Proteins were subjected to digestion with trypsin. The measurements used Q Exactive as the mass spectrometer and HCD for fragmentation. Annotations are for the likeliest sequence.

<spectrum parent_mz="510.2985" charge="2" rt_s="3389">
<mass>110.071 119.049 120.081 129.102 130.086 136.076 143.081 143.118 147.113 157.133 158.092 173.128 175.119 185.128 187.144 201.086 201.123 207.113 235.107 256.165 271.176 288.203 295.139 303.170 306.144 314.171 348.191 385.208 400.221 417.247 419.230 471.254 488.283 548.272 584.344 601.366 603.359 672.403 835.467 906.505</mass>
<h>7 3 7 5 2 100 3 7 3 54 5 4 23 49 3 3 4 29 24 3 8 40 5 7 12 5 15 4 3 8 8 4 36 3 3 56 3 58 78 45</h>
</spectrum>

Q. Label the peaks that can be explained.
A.
| m/z | ion |
|---|---|
| 136.076 | imm(Y) |
| 157.133 | a2 |
| 158.092 | y1-NH3 |
| 175.119 | y1 |
| 185.128 | b2 |
| 201.086 | internal AE |
| 207.113 | internal AY-CO |
| 235.107 | internal AY |
| 256.165 | internal ALA |
| 271.176 | y2-NH3 |
| 288.203 | y2 |
| 306.144 | internal AYA |
| 314.171 | internal LAE |
| 348.191 | b3 |
| 385.208 | internal ALAE |
| 400.221 | y3-NH3 |
| 417.247 | y3 |
| 419.230 | b4 |
| 471.254 | y4-NH3 |
| 488.283 | y4 |
| 584.344 | y5-NH3 |
| 601.366 | y5 |
| 672.403 | y6 |
| 835.467 | y7 |
| 906.505 | y8 |

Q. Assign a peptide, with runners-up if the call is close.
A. IAYALAEIR (prob. 99%)

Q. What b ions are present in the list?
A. b2, b3 and b4.

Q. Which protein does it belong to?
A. Novel spermatogenesis regulator, isoform A (nsr, Q9W224), residues 174 to 182; it is shared, with other genes numbering 7.

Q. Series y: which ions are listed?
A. y1, y2, y3, y4, y5, y6, y7 and y8.